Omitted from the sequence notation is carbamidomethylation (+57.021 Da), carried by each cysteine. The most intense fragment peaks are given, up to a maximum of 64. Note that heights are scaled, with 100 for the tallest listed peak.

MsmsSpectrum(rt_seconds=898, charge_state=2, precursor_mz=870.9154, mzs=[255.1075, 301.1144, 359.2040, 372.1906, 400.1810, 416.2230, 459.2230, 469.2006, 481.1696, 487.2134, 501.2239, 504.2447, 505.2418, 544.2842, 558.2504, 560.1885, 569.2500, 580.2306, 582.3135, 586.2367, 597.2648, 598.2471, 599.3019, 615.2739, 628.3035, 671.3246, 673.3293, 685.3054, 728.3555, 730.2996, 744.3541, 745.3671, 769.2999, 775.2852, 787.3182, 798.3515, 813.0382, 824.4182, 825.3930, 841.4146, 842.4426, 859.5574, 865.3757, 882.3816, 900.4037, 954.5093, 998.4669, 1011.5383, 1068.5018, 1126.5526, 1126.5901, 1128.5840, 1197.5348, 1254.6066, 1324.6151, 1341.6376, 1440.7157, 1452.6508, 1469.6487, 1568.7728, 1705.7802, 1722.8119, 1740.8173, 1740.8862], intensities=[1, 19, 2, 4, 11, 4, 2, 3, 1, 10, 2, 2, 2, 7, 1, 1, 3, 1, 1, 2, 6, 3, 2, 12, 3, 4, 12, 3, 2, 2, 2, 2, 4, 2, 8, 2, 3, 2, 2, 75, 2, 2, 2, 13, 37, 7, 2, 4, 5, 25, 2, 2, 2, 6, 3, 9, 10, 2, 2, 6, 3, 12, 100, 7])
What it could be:
1. GDQVSQN(deam)GLPAEQGSPR: 99%
Calculated monoisotopic mass: 1739.8075 Da
Error: +5.0 ppm
Explained intensity: 85%
Species: Mus musculus
Observed mass: 1739.816 Da
Order not shown by the fragments: G1-D2, P16-R17
Marked peaks:
301.1144,b3+
359.2040,y3+
372.1906,a4+
400.1810,b4+
416.2230,y4+
459.2230,a5+
469.2006,b5-H2O+
487.2134,b5+
544.2842,y5+
597.2648,b6-H2O+
598.2471,b6-NH3+
615.2739,b6+
671.3246,y13++
673.3293,y6+
730.2996,b7+
744.3541,y7+
769.2999,b8-H2O+
787.3182,b8+
841.4146,y8+
882.3816,b9-H2O+
900.4037,b9+
954.5093,y9+
1011.5383,y10+
1068.5018,b11+
1126.5526,y11+
1197.5348,b12+
1254.6066,y12+
1324.6151,y13-NH3+
1341.6376,y13+
1440.7157,y14+
1469.6487,b15+
1568.7728,y15+
1740.8173,prec+

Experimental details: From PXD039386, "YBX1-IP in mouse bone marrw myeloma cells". The sample originates from Mus musculus. The sample: material: bone marrow myeloma cells; treatment: immunoprecipitation with anti-YBX1 antibody; extract: YBX1 immunoprecipitate, in-gel trypsin digest. Cleaved with trypsin. Instrument: Q Exactive HF, CID.